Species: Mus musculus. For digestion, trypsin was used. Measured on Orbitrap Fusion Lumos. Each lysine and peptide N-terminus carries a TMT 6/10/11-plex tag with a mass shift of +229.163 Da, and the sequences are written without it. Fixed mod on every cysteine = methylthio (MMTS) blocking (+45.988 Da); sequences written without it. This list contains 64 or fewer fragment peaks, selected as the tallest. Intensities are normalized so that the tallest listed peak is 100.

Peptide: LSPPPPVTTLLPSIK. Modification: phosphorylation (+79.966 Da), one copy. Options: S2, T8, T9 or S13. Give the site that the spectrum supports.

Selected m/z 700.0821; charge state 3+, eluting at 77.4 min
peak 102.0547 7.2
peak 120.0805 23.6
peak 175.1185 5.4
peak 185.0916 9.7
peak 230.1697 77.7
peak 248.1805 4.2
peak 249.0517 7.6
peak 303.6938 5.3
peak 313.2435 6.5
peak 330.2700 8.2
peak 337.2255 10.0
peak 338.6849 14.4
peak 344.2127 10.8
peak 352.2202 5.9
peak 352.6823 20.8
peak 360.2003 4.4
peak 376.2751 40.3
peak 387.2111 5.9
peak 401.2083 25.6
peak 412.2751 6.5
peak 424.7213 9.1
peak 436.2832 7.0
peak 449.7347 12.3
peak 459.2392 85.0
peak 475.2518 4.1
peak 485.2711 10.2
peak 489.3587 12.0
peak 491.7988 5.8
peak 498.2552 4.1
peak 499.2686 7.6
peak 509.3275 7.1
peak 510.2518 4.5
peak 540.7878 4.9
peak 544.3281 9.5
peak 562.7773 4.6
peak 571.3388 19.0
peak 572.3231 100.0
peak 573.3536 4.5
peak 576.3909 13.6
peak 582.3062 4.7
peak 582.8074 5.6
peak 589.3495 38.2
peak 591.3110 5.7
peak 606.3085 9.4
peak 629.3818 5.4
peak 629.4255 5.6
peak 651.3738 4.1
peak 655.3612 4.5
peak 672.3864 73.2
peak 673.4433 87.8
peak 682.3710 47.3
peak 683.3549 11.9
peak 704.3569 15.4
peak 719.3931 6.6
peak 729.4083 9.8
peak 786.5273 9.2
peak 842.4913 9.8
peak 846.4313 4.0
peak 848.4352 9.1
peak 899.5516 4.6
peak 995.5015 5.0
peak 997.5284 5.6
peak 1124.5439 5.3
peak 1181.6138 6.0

S2 carries the modification: LS[Phospho]PPPPVTTLLPSIK. The fragment evidence, b2 at 510.2518, b4 at 704.3569 and b7 at 997.5284, agrees with S2 but not with T8. Judged by b2 at 510.2518, b4 at 704.3569 and b7 at 997.5284, the fit is to S2 and not to T9. Modification at S2 explains y3 at 576.3909, y4 at 673.4433 and b4 at 704.3569; modification at S13 does not.

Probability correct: 99%
Marked peaks: {"230.17": "tag ion", "337.23": "y4^2", "376.28": "y1", "412.28": "b2-H3PO4", "489.36": "y2", "509.33": "b3-H3PO4", "510.25": "b2", "576.39": "y3", "673.44": "y4", "704.36": "b4", "786.53": "y5", "899.55": "b7-H3PO4", "997.53": "b7", "1181.61": "b9-H2O"}